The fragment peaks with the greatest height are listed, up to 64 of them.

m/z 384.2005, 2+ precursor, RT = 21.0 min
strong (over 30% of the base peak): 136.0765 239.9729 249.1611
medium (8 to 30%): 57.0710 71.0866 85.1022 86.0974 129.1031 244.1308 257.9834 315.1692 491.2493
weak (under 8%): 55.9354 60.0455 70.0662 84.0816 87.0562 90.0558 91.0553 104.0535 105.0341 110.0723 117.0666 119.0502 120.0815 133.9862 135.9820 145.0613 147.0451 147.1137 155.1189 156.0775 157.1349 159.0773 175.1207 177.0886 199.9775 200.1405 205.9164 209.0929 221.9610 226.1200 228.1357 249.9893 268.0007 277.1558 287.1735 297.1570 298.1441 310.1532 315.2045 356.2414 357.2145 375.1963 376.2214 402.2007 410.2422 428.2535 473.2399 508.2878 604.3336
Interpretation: YIDKASA [99%]
Modifications: none
Elemental formula: C34H54N8O12
Error: +0.4 ppm
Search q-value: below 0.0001
Observed mass: 766.386 Da
Residues whose order the peaks leave open: K4-A5
Matched peaks:
60.0455 immonium S
84.0816 immonium K-NH3
86.0974 immonium L/I
90.0558 y1+
136.0765 immonium Y
159.0773 y2-H2O+
177.0886 y2+
200.1405 KA internal
244.1308 DK internal
249.1611 a2+
277.1558 b2+
287.1735 KAS internal
315.1692 DKA internal
357.2145 IDK internal
375.1963 precursor-H2O++
376.2214 y4+
402.2007 DKAS internal
428.2535 IDKA internal
473.2399 y5-H2O+
491.2493 y5+
604.3336 y6+

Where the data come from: Proteins were digested with trypsin. Data acquired on Q Exactive.